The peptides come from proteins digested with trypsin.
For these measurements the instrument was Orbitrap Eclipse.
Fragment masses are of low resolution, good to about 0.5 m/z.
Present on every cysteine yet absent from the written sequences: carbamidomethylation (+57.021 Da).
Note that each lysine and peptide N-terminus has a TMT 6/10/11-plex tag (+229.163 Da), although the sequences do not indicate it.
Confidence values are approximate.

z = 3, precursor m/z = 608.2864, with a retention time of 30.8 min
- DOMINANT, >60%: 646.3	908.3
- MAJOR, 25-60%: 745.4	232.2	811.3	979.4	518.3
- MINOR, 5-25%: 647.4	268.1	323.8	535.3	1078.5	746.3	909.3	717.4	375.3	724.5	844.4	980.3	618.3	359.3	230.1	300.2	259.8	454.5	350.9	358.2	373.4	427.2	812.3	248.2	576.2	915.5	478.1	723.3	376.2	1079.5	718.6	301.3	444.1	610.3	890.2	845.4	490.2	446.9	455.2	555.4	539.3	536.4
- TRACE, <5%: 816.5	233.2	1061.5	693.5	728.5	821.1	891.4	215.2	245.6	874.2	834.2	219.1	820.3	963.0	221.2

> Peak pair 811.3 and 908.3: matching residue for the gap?
Observed difference: 97.0. Matching residue: proline (P). Residue mass: 97.1.

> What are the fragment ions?
| m/z | ion |
|---|---|
| 646.3 | b4 |
| 908.3 | y8 |
| 745.4 | b5 |
| 232.2 | y2 |
| 811.3 | y7 |
| 979.4 | y9 |
| 518.3 | b3 |
| 647.4 | b4 13C |
| 323.8 | b4^2+ |
| 1078.5 | y10 |
| 746.3 | b5 13C |
| 909.3 | y8 13C |
| 717.4 | a5 |
| 844.4 | b6 |
| 980.3 | y9 13C |
| 618.3 | a4 |
| 259.8 | b3^2+ |
| 454.5 | y8^2+ |
| 358.2 | b2 |
| 373.4 | b5^2+ |
| 812.3 | y7 13C |
| 915.5 | b7 |
| 478.1 | y4 |
| 1079.5 | y10 13C |
| 845.4 | b6 13C |
| 1061.5 | y10-17 |
| 215.2 | y2-17 |

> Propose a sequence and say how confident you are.
AGCQVVAPSDMMDGR (firm)

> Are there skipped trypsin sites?
No.

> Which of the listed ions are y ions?
y2, y4, y7, y8, y9 and y10.